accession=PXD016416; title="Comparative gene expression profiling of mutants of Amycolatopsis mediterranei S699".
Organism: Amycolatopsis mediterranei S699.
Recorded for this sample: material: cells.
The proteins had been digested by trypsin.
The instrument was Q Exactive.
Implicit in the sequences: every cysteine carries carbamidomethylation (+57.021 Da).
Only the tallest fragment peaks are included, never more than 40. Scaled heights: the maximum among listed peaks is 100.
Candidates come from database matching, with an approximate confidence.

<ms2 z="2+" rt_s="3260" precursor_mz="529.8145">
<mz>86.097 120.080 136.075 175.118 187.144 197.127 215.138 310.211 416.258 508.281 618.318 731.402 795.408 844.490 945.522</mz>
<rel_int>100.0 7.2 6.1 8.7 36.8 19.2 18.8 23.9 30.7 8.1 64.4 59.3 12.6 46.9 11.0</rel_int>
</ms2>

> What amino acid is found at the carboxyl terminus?
Arginine, R.

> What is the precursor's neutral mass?
1057.614 Da, obtained as 2 × (m/z − 1.00728).

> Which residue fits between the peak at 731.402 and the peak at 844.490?
Measured gap 113.088 versus residue mass 113.084: a match to leucine or isoleucine (L/I).

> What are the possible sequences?
LTLLSDLGAR
Reliability: 99%

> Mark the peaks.
175.118: y1 +R; 416.258: y4 +LGA; 618.318: y6 +SD; 731.402: y7 +L; 844.490: y8 +L; 215.138: b2 +LT; 197.127: b2-H2O; 310.211: b3-H2O; 187.144: a2; 86.097: immonium L/I

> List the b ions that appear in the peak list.
b2.

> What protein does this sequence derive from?
Inositol-1-monophosphatase (RAM_42855, A0A9R0UDQ6), residues 170 to 179.

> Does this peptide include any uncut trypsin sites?
There are none.

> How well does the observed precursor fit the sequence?
The calculated m/z equals 529.8139; accordingly, the error equals +1.2 ppm.